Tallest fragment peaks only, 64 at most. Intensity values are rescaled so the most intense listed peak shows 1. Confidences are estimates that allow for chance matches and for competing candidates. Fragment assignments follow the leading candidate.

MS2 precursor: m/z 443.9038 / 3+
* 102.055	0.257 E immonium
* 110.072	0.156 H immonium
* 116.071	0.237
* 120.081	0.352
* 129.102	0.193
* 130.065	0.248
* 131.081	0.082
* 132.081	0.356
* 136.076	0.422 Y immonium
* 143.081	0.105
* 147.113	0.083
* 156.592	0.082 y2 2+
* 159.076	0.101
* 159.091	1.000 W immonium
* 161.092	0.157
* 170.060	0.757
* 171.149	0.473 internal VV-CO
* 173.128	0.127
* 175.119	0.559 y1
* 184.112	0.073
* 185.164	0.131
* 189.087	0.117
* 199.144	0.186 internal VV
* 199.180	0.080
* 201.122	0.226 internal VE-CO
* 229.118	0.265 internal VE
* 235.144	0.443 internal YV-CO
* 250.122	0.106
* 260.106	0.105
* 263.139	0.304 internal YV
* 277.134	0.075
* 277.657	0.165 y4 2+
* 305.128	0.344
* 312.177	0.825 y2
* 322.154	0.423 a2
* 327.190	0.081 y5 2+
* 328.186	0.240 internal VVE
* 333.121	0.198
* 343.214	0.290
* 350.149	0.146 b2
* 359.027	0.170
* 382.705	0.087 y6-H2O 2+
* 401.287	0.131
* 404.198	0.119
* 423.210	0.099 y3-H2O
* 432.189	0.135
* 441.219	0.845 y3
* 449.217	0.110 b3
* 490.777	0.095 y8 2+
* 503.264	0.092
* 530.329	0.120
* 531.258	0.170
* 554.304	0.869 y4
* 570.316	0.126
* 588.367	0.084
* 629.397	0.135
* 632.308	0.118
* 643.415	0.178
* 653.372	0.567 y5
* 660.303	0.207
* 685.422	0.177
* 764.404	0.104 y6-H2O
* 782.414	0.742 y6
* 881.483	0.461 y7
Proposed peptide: WYVVEVIEHR
Confidence: 99%
Monoisotopic mass: 1328.6877 Da | Precursor mass error: +1.4 ppm | Matched intensity: 62% | Cleavages seen: 8 of 9 | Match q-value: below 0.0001 | Measured neutral mass: 1328.690 Da

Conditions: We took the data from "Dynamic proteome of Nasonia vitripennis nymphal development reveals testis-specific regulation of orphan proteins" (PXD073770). The sample was taken from Nasonia vitripennis. The proteins had been digested by trypsin. Note that the instrument was Q Exactive HF.